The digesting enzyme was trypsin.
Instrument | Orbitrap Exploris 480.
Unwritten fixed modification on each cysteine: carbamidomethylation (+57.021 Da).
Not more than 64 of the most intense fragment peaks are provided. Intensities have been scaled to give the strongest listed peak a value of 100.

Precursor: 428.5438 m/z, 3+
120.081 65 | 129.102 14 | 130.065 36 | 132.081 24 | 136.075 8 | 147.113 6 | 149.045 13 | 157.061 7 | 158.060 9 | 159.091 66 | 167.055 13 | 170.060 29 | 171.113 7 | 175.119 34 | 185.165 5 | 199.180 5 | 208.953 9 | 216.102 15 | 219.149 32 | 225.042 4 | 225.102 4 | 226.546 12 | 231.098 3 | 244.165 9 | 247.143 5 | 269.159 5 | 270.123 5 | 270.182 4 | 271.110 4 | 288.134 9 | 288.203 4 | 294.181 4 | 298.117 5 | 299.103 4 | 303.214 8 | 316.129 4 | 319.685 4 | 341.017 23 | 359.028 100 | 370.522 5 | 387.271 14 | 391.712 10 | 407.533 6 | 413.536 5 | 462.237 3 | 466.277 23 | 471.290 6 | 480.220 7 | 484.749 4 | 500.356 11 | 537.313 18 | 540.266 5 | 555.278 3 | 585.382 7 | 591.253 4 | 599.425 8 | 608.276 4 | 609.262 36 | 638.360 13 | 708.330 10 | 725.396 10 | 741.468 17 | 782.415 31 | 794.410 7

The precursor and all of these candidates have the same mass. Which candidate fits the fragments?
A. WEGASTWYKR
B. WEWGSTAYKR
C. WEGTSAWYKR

Answer: B
Matched b and y ions by option: 5 for A, 12 for B and 5 for C.

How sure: very strong
Ions assigned: 175.119 [y1], 303.214 [y2], 466.277 [y3], 537.313 [y4], 269.159 [y4(2+)], 638.360 [y5], 319.685 [y5(2+)], 725.396 [y6], 782.415 [y7], 391.712 [y7(2+)], 484.749 [y8(2+)], 316.129 [b2], 540.266 [y9-18(2+)], 298.117 [b2-18], 288.134 [a2], 136.075 [imm Y], 159.091 [imm W]